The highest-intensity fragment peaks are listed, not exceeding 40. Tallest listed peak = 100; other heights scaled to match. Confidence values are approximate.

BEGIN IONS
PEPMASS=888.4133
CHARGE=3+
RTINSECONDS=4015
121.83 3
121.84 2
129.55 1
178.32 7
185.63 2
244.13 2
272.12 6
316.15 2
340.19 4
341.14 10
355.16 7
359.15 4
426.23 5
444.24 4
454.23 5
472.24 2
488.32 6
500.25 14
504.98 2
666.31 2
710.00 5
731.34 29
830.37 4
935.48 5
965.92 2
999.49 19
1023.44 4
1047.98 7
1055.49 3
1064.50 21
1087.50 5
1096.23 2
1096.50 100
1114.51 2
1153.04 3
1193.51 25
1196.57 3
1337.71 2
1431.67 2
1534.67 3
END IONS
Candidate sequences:
1. DGVSLPPASAYAGDTFDPHVM[Oxidation]TGVDK 0.90
Mods: oxidation on M21; Molecular formula: C116H175N29O41S; Calculated monoisotopic mass: 2662.2221 Da; Precursor error: -1.5 ppm; Explained intensity: 65%; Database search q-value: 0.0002; Precursor neutral mass: 2662.218 Da
Matched peaks: 244.13 is a3 | 272.12 is b3 | 341.14 is b4-H2O | 359.15 is b4 | 444.24 is a5 | 454.23 is b5-H2O | 472.24 is b5 | 500.25 is y9^2+ | 666.31 is y6 | 935.48 is y9-CH4SO | 999.49 is y9 | 1047.98 is y20^2+ | 1064.50 is y21-CH4SO^2+ | 1087.50 is y21-H2O^2+ | 1096.50 is y21^2+ | 1114.51 is y10 | 1153.04 is y22^2+ | 1196.57 is y23^2+ | 1534.67 is y14

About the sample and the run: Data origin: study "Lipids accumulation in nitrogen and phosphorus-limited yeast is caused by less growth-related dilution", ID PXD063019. Organisms in this study: Yarrowia lipolytica and Rhodotorula toruloides. Experimental condition: strain: IFO0880; material: cells; method: label-free data-dependent acquisition, Orbitrap Fusion Lumos. Enzymatic digestion was performed using trypsin. Fragmentation = HCD.